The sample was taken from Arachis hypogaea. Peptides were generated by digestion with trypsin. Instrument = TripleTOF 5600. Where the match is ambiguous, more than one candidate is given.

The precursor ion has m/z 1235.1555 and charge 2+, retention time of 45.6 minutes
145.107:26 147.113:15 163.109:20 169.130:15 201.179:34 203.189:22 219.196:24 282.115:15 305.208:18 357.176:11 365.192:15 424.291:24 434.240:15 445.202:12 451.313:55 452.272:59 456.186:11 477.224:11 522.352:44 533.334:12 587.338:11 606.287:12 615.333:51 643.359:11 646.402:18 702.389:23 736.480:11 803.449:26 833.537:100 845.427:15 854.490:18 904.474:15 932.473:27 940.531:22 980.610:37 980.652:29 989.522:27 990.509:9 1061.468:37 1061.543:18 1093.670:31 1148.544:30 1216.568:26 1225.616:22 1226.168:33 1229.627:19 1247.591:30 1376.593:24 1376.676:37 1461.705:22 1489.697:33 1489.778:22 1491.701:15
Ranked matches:
* [+304.2054]-FYSTEESVELFPTLAK[+304.2054] 99%
Calculated mass: 2468.3300 Da
Cleavages seen: 12 of 15
Order taken from the database: T4-E5, E6-S7, T13-L14
Assigned peaks: y1 451.313 | y2 522.352 | y4 736.480 | y5 833.537 | y6 980.610 | y7 1093.670 | b1 452.272 | b2 615.333 | b3 702.389 | b5 932.473 | b7 1148.544 | b8 1247.591 | b9 1376.676 | a1 424.291 | a2 587.338 | precursor-H2O(2+) 1226.168 | cleaved tag 305.208